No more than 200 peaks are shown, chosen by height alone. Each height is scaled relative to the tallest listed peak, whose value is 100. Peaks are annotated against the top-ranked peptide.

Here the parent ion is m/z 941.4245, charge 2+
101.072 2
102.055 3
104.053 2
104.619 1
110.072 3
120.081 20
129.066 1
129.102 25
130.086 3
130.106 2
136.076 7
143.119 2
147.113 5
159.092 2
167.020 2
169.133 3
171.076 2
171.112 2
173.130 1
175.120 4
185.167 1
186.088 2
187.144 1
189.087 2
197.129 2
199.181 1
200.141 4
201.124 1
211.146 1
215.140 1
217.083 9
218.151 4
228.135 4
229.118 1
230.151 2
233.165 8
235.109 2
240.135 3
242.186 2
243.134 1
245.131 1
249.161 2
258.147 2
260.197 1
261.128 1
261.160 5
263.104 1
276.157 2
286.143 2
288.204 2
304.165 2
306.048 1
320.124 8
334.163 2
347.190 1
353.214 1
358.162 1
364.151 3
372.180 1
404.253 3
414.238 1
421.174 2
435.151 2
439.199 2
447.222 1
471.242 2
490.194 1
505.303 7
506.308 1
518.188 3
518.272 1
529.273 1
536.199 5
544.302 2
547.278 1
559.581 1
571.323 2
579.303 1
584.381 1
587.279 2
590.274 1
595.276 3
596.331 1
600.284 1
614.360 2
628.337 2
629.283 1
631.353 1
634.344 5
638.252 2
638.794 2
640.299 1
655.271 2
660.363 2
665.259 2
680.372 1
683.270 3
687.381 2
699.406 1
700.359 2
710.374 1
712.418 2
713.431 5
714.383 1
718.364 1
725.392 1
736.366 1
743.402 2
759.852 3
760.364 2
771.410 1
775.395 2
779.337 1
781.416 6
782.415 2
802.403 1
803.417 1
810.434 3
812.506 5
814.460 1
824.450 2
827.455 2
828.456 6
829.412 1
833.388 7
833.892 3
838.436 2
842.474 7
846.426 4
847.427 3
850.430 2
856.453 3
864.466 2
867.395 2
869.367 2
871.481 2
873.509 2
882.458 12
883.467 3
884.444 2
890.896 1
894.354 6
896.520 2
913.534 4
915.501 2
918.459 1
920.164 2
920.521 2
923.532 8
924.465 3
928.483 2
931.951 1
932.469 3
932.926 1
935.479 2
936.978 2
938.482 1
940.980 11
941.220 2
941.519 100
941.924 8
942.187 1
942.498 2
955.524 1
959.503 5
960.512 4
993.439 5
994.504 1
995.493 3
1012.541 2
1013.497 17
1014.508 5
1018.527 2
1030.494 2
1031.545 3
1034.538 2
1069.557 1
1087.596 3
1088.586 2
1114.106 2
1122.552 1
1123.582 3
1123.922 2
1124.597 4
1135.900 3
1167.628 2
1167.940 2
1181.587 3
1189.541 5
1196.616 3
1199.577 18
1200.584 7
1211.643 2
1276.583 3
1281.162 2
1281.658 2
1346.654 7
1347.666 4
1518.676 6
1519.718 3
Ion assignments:
102.055: immonium E
104.053: immonium M
120.081: immonium F
129.102: y1-H2O
130.086: y1-NH3
130.106: y1-H2O 13C
147.113: y1
159.092: immonium W
189.087: a2
217.083: b2
258.147: y2-H2O
276.157: y2
320.124: int(DFG)
364.151: b3
404.253: y3
421.174: b4
435.151: int(DFGD)
505.303: y4
506.308: y4 13C
518.188: b5-H2O
536.199: b5
600.284: y9^2
634.344: y5
655.271: a6
665.259: b6-H2O
683.270: b6
759.852: y12^2
781.416: y6
782.415: y6 13C
833.388: y13^2
833.892: y13^2 13C
864.466: y7-H2O
882.458: y7
883.467: y7 13C
890.896: y14^2
932.926: p-NH3^2
995.493: y8-H2O
1013.497: y8
1014.508: y8 13C
1181.587: y9-H2O
1199.577: y9
1200.584: y9 13C
1346.654: y10
1347.666: y10 13C
1518.676: y12
Suggested sequence: TDFGDFWMTFETKEK (99%)
Calculated monoisotopic mass: 1880.8291 Da
Precursor error: +2.8 ppm
Explained intensity: 34%
Bonds covered: 14 of 14
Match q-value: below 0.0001
Protein's organism: Methanococcus maripaludis
Precursor neutral mass: 1880.834 Da
Stretches of unproven order: none

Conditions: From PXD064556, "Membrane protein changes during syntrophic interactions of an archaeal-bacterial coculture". Organisms in this study: Nitratidesulfovibrio vulgaris str. Hildenborough and Methanococcus maripaludis S2. Experimental condition: treatment: monoculture; material: whole cells; medium: CCMA medium, anaerobic, 37 °C; time: stationary phase. Enzyme: trypsin. Measured on Orbitrap Exploris 480 (HCD).